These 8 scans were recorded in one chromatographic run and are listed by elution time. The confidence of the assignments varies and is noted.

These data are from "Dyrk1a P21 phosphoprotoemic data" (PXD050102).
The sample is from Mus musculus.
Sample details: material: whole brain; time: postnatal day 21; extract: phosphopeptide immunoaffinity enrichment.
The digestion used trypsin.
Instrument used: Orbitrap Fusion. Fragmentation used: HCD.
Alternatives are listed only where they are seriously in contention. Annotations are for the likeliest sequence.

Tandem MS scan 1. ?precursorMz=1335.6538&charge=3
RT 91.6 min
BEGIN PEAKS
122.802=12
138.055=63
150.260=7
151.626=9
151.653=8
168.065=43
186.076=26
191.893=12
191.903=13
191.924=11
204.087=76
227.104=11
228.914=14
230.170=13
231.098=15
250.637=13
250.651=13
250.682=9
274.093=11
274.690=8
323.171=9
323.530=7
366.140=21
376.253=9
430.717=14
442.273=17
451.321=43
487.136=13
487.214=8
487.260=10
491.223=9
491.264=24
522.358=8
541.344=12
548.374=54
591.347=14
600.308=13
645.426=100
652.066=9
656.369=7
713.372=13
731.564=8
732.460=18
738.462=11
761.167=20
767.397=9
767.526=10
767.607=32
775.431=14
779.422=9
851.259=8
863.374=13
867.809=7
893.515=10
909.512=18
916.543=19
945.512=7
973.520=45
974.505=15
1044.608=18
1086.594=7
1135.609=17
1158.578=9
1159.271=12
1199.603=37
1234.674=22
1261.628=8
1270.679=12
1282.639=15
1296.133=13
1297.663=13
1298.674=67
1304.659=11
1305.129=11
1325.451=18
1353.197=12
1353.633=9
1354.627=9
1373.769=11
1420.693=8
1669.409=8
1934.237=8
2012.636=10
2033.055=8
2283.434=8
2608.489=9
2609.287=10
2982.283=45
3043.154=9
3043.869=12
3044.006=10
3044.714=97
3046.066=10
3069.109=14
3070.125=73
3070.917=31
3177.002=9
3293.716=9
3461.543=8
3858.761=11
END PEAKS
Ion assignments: y(1) +K[TMTpro] at 451.32, y(2) +P at 548.37, y(2)^2 at 274.69, y(3) +P at 645.43, y(4) +S at 732.46, y(6) +PS at 916.54, y(8) +AG at 1044.61, y(11) +SLE at 1373.77, y(24)^2 at 1353.63, b(1) +[TMTpro]-H at 442.27, b(2) +V at 541.34, b(3) +D at 656.37, b(5)^2 +M[Oxidation]G at 430.72, b(6) +L at 973.52, b(6)^2 at 487.26, b(8) +PE at 1199.60, b(8)^2 at 600.31, b(9) +V at 1298.67, y(24)-98^2 at 1304.66, b(6)-64 at 909.51, b(8)-64 at 1135.61, b(9)-64 at 1234.67, a(6) at 945.51, a(9) at 1270.68
First choice: [TMTpro]-HVDM[Oxidation]GLPEVPPPC[Carbamidomethyl]GPSTS[Phospho]PSSTSLEAGPSSPPK[TMTpro] with an M+1 precursor, probability 0.30; else [TMTpro]-HVDM[Oxidation]GLPEVPPPC[Carbamidomethyl]GPSTSPS[Phospho]STSLEAGPSSPPK[TMTpro] with an M+1 precursor, probability 0.15; else [TMTpro]-HVDM[Oxidation]GLPEVPPPC[Carbamidomethyl]GPSTSPSS[Phospho]TSLEAGPSSPPK[TMTpro] with an M+1 precursor, probability 0.15; else [TMTpro]-HVDM[Oxidation]GLPEVPPPC[Carbamidomethyl]GPS[Phospho]TSPSSTSLEAGPSSPPK[TMTpro] with an M+1 precursor, probability 0.10; else anything else, probability 0.30

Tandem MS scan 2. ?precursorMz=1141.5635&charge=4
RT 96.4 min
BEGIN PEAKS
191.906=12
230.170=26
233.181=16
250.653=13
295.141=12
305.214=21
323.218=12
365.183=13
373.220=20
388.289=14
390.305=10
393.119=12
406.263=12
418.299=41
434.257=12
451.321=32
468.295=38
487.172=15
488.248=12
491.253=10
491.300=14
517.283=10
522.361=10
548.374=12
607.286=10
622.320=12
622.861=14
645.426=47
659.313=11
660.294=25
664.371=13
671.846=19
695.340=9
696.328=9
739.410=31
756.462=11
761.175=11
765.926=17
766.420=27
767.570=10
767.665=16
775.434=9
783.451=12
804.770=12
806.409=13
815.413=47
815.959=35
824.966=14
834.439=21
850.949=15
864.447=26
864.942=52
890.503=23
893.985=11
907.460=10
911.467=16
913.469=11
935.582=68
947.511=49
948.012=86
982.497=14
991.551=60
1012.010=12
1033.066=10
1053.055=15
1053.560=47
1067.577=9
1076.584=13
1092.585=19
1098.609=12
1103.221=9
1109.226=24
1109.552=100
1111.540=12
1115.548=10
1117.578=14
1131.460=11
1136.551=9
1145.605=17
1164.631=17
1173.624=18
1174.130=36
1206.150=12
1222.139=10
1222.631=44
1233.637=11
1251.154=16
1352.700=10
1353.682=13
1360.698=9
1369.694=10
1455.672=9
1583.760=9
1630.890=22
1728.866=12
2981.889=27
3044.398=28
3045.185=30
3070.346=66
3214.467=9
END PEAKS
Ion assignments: y(1) +K[TMTpro] at 451.32, y(2) +A at 522.36, y(4) +GC[Carbamidomethyl] at 739.41, y(6) +GD at 911.47, y(7) +A at 982.50, y(8) +E at 1111.54, y(10) +LE at 1353.68, y(13)^2 +PVK[TMTpro] at 991.55, y(17)^2 at 1222.63, y(17)^3 at 815.41, b(1) +[TMTpro]-E at 434.26, b(3)^2 +K[TMTpro]S[Phospho] at 517.28, b(6)^2 +PPD at 671.85, b(10)^2 at 864.45, y(14)-98^2 at 1033.07, y(15)-98^2 at 1076.58, y(17)-98^2 at 1173.62, y(20)-98^2 at 1369.69, b(3)-98 at 935.58, b(3)-98^2 at 468.30, b(6)-98^2 at 622.86, b(9)-98^2 at 765.93, b(9)-17^2 at 806.41, a(1) at 406.26, PNT[Phospho] internal at 393.12, whole tag at 305.21, b(10)^2+i at 864.94, y(17)-98^2+i at 1174.13
First choice: [TMTpro]-EK[TMTpro]S[Phospho]PPDQSAVPNT[Phospho]PPST[Phospho]PVK[TMTpro]LEEAGDGC[Carbamidomethyl]AK[TMTpro], probability 0.90; else [TMTpro]-EK[TMTpro]S[Phospho]PPDQSAVPNT[Phospho]PPS[Phospho]TPVK[TMTpro]LEEAGDGC[Carbamidomethyl]AK[TMTpro], probability 0.05
Precursor mass error: +1.1 ppm
Explained intensity: 33%

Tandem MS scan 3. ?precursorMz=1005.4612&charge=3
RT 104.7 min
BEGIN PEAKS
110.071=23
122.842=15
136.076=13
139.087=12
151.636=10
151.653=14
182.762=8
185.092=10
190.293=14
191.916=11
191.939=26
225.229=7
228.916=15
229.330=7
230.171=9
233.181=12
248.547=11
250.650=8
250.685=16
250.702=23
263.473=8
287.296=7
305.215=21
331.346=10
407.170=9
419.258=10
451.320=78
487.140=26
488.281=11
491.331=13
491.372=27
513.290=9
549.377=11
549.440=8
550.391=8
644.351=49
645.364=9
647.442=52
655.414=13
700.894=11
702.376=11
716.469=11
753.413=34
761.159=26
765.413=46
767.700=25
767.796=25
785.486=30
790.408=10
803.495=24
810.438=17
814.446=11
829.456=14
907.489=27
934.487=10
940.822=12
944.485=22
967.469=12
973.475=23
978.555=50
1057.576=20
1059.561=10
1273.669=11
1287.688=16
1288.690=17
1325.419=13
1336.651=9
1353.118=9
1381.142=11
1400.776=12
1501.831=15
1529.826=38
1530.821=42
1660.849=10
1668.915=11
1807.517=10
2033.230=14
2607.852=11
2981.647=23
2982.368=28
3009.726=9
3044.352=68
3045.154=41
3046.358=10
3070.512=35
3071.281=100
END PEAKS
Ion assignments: nothing assigned
First choice: no reliable match

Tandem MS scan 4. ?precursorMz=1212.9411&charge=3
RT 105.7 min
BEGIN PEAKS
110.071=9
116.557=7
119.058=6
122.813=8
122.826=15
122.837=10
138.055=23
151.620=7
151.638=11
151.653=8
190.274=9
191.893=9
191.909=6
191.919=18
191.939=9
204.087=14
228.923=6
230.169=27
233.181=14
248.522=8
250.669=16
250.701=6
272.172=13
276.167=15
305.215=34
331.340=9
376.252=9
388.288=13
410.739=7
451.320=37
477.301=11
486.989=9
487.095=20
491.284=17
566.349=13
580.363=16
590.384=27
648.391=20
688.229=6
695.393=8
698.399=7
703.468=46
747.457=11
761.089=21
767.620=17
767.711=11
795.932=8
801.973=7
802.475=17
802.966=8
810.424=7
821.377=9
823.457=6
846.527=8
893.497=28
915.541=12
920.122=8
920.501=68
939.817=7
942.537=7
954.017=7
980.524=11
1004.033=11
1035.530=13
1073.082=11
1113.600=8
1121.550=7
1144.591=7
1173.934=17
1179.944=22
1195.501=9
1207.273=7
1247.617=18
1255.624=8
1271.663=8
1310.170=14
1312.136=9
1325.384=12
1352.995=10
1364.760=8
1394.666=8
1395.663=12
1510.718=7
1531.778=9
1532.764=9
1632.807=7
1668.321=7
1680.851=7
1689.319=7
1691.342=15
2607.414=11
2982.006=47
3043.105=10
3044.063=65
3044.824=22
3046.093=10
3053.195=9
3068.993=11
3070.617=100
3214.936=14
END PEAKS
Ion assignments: y(1) +K[TMTpro] at 451.32, y(2) +D at 566.35, y(3) +E at 695.39, y(4) +Q at 823.46, y(5) +P at 920.50, y(6) +D at 1035.53, y(8) +PD at 1247.62, y(9) +F at 1394.67, b(1) +[TMTpro]-A at 376.25, b(2) +T at 477.30, b(3) +L at 590.38, b(4) +L at 703.47, b(15)^2 at 1121.55, b(10)-98^2 at 801.97, precursor-98^3 at 1179.94, whole tag at 305.22, b(10)-98^2+i at 802.48, y(9)+i at 1395.66
First choice: [TMTpro]-ATLLPEGDK[TMTpro]S[Phospho]PEEADFPDDPQEDK[TMTpro] with an M+1 precursor, probability 0.99
Explained intensity: 25%
From protein: Proline-rich protein 15 (Prr15, Q9D1T5)

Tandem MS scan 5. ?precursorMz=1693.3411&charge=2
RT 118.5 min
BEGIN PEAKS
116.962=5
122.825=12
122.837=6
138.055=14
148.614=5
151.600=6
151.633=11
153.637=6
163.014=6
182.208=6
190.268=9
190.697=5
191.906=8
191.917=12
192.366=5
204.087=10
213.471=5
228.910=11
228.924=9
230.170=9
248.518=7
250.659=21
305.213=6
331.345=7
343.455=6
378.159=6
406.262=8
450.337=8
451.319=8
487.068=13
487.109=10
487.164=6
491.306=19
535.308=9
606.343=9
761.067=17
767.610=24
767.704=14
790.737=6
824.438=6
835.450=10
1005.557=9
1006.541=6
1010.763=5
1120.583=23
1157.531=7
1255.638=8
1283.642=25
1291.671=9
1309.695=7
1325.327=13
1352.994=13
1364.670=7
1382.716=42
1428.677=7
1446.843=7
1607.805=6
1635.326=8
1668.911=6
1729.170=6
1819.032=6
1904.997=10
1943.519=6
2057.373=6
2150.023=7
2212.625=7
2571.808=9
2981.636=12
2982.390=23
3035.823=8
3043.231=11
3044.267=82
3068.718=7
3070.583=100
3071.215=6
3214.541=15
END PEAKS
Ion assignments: y(1) +K[TMTpro] at 451.32, y(4) +EED at 824.44, y(9) at 1309.70, b(1) +[TMTpro]-T at 406.26, b(2) +E at 535.31, b(3) +A at 606.34, b(5) +TQ at 835.45, b(7) +GL at 1005.56, b(8) +D at 1120.58, b(9) +Y at 1283.64, b(10) +V at 1382.72, y(6)-18 at 1006.54, y(9)-18 at 1291.67, y(16)-98 at 1905.00, whole tag at 305.21
First choice: [TMTpro]-TEATQGLDYVPSAGTIS[Phospho]PTSSLEEDK[TMTpro] with an M+1 precursor, probability 0.45; else [TMTpro]-TEATQGLDYVPSAGTISPTSS[Phospho]LEEDK[TMTpro] with an M+1 precursor, probability 0.30; else [TMTpro]-TEATQGLDYVPS[Phospho]AGTISPTSSLEEDK[TMTpro] with an M+1 precursor, probability 0.05; else [TMTpro]-TEATQGLDYVPSAGT[Phospho]ISPTSSLEEDK[TMTpro] with an M+1 precursor, probability 0.05; else anything else, probability 0.15
From protein: Microtubule-associated protein 1A (Map1a, Q9QYR6)

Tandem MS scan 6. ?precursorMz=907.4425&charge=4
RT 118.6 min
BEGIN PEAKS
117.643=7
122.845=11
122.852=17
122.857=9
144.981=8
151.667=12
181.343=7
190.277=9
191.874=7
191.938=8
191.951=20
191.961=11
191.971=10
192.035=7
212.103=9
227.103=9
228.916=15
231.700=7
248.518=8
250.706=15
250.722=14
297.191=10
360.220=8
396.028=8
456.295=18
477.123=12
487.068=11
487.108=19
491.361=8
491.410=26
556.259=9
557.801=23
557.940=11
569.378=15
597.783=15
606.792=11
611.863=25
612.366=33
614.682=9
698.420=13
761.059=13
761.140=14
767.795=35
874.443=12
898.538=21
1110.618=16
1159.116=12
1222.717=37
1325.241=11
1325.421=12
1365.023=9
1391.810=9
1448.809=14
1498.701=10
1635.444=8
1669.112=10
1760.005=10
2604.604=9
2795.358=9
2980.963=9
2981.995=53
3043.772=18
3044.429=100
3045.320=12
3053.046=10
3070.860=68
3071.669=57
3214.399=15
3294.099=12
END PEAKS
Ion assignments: y(4) at 456.30, y(5) +L at 569.38, y(6) +E at 698.42, y(8) +SL at 898.54, y(12) at 1222.72, y(12)^2 at 611.86, y(14) +PE at 1448.81, y(17) +PTL at 1760.01, y(21)^2 at 1159.12, b(10)-98^2 at 606.79, y(12)^2+i at 612.37
First choice: [TMTpro]-RS[Phospho]SGGGAATT[Phospho]PRHS[Phospho]PTLPEPGGLSLELPLAR, probability 0.30; else [TMTpro]-RSS[Phospho]GGGAATT[Phospho]PRHS[Phospho]PTLPEPGGLSLELPLAR, probability 0.25; else [TMTpro]-RS[Phospho]S[Phospho]GGGAATTPRHS[Phospho]PTLPEPGGLSLELPLAR, probability 0.15; else [TMTpro]-RS[Phospho]SGGGAAT[Phospho]TPRHS[Phospho]PTLPEPGGLSLELPLAR, probability 0.05; else anything else, probability 0.25

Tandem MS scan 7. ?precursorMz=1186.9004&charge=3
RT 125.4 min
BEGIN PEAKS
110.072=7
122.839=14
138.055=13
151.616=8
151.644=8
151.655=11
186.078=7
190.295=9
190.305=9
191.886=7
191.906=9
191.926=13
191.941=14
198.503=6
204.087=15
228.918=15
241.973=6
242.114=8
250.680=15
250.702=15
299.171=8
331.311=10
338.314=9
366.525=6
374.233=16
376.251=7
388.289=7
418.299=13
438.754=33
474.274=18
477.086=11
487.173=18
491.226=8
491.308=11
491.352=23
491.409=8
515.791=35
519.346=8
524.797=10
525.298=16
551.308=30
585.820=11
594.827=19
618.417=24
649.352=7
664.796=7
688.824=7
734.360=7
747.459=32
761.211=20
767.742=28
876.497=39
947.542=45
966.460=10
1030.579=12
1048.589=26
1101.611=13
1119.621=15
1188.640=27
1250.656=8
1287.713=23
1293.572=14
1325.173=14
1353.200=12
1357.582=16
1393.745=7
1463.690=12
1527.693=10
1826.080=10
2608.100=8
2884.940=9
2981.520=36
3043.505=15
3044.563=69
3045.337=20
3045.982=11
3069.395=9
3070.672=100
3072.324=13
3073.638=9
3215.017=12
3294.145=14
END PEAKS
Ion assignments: b(1) +[TMTpro]-L at 418.30, b(2) +T at 519.35, b(3) +V at 618.42, b(4) +E at 747.46, b(5) +E at 876.50, b(6) +A at 947.54, b(7) +T at 1048.59, b(8) +A at 1119.62, y(9)-98 at 1357.58, y(11)-98 at 1527.69, b(7)-18 at 1030.58, b(8)-18 at 1101.61, b(9)-18 at 1188.64, b(10)-18 at 1287.71, a(2) at 491.35, GLQ internal at 299.17
First choice: [TMTpro]-LTVEEATASVSEGGGLQGISM[Oxidation]K[TMTpro]DS[Phospho]DEED, probability 0.50; else [TMTpro]-LTVEEATASVSEGGGLQGIS[Phospho]M[Oxidation]K[TMTpro]DSDEED, probability 0.25; else [TMTpro]-LTVEEATAS[Phospho]VSEGGGLQGISM[Oxidation]K[TMTpro]DSDEED, probability 0.15
From protein: Calcium-dependent secretion activator 1 (Cadps, Q80TJ1)

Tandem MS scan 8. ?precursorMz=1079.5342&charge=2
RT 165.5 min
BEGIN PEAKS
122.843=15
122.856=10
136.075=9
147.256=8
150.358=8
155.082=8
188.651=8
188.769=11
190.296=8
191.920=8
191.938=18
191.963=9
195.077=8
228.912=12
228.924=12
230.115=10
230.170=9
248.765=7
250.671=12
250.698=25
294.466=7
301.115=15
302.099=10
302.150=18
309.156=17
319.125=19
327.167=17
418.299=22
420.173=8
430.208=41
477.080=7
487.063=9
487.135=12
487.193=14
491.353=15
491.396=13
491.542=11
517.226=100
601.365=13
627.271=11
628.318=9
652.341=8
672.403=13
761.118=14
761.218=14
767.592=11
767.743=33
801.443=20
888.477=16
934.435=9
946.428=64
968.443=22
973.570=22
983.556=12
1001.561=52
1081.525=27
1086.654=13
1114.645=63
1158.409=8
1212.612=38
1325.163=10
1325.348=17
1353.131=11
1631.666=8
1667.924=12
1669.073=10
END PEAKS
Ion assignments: y(3) +QGD at 319.13, y(4) +T at 420.17, y(5) +P at 517.23, y(9) at 946.43, b(1) +[TMTpro]-L at 418.30, b(9) at 1212.61, y(3)-18 at 301.12, y(3)-17 at 302.10, y(6)-18 at 627.27, b(4)-98 at 601.37, b(5)-98 at 672.40, b(6)-98 at 801.44, b(7)-98 at 888.48, b(7)-18 at 968.44, b(8)-98 at 1001.56, b(8)-18 at 1081.53, b(9)-98 at 1114.65, PG internal at 155.08, TQ internal at 230.12, PGF internal at 302.15, QPT-18 internal at 309.16, QPT internal at 327.17, PGFQ internal at 430.21
First choice: [TMTpro]-LGGS[Phospho]AESLIPGFQPTQGD, probability 0.99
Precursor mass error: +10.3 ppm
Explained intensity: 55%
From protein: AP2-associated protein kinase 1 (Aak1, Q3UHJ0)